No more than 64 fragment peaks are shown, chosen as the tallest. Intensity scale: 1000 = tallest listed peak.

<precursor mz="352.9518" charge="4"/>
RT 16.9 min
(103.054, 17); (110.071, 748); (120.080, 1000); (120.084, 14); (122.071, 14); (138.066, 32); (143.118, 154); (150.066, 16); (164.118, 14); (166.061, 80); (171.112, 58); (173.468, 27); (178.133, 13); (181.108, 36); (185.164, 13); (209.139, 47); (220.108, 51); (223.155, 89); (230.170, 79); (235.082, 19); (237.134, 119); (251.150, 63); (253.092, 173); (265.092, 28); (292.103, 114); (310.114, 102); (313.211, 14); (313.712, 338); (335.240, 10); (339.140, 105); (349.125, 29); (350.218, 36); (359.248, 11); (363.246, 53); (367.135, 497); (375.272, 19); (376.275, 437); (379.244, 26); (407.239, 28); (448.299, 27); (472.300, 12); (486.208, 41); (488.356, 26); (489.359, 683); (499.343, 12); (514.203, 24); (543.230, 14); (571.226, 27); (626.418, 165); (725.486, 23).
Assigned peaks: 376.275 is y1, 489.359 is y2, 626.418 is y3, 313.712 is y3(2+), 725.486 is y4, 363.246 is y4(2+), 448.299 is y6(2+), 253.092 is b2, 310.114 is b3, 367.135 is b4, 514.203 is b5, 571.226 is b6, 359.248 is y1-NH3, 235.082 is b2-H2O, 292.103 is b3-H2O, 349.125 is b4-H2O, 339.140 is a4, 486.208 is a5, 543.230 is a6, 143.118 is GI-CO internal, 171.112 is GI internal, 209.139 is VH-CO internal, 223.155 is HL-CO internal, 237.134 is VH internal, 251.150 is HL internal, 350.218 is IVH internal, 407.239 is GIVH internal, 110.071 is Imm-H, 120.080 is Imm-F, 230.170 is tag ion
Leading candidate: HDGGFGIVHLK[TMT6plex]
ID confidence: 99%
Also possible: n/a
Chemical formula: C62[13C]4H102N17[15N]O16
Calculated monoisotopic mass: 1407.7826 Da
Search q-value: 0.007
Protein: 40S ribosomal protein S4 (CTHT_0012920, G0S1A6)
Position in protein: 201-211
Measured neutral mass: 1407.778 Da
Order taken from the database: H1-D2

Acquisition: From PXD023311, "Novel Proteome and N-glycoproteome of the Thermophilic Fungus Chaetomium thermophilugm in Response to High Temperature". The specimen is from Thermochaetoides thermophila. Sample details: strain: CGMCC 3.17990; material: mycelium; medium: CCM medium; time: 3 days growth; temperature: 30, 50 and 55 °C mixed in one TMT set; fraction: 3. Peptides were produced with trypsin as the protease. The spectra come from Q Exactive Plus, and fragmentation was by HCD.